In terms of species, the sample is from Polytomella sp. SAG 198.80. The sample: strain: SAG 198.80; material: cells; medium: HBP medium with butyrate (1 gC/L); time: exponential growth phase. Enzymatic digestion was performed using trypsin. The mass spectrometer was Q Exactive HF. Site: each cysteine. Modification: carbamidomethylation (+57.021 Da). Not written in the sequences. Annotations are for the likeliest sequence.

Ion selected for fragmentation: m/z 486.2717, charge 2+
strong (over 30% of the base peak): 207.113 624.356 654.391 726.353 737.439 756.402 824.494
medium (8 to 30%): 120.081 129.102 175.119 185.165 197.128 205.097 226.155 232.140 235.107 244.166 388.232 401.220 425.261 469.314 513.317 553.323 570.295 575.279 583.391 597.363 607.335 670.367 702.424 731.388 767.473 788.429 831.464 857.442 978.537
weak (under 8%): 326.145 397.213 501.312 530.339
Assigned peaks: immonium F 120.081 | y_1 175.119 | a_2 207.113 | b_2 235.107 | b_4-H2O 401.220 | y_3 425.261 | y_4 553.323 | y_5-NH3 607.335 | y_5 624.356 | y_6 737.439
Top hit: SFLAQLHR (99%)
Modifications: none; Chemical formula: C44H70N14O11; Precursor mass error: -6.2 ppm; Explained intensity: 37%; Cleavages seen: 5 of 7; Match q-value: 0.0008; From protein: Uncharacterized protein (PPAR00522_LOCUS15296, A0A7S0V633); Position in protein: 146-153; Neutral mass: 970.529 Da